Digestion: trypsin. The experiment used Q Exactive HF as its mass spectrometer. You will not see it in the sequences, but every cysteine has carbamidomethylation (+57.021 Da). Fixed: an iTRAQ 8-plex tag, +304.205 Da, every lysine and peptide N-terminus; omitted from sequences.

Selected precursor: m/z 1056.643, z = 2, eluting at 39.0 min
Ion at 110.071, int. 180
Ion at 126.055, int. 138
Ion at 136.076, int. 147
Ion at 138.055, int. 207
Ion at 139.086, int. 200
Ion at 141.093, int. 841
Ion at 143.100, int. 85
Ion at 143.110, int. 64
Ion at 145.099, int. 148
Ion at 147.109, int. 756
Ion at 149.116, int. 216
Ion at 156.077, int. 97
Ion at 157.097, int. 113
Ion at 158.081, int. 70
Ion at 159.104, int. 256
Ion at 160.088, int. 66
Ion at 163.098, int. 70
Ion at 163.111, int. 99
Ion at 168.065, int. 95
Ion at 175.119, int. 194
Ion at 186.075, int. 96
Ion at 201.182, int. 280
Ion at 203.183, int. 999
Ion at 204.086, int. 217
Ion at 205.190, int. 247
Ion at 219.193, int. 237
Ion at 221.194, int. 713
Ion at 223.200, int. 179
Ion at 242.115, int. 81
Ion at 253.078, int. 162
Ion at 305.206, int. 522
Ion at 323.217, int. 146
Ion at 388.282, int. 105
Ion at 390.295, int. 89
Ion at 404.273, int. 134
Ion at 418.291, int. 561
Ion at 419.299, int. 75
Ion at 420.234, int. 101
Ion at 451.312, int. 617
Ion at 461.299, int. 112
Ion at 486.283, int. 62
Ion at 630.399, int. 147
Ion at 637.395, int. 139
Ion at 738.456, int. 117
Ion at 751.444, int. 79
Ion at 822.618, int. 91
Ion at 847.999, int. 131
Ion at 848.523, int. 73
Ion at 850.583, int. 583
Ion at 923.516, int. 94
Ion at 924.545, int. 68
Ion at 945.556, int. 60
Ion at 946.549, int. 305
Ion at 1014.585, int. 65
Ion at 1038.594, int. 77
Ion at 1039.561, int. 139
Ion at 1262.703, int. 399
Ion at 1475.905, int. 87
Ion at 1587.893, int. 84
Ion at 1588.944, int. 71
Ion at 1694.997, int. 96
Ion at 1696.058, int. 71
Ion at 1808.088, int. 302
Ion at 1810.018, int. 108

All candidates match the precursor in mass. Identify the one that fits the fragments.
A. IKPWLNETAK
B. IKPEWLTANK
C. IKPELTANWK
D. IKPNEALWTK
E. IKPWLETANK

Choice C (IKPELTANWK).

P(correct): 0.99
Peak identities: a1 (390.295), b1 (418.291), y1 (451.312), y2 (637.395), b8++ (738.456), y3 (751.444), a2 (822.618), y9++ (847.999), b2 (850.583), y5 (923.516), y8 (1262.703), b8 (1475.905), y9 (1694.997)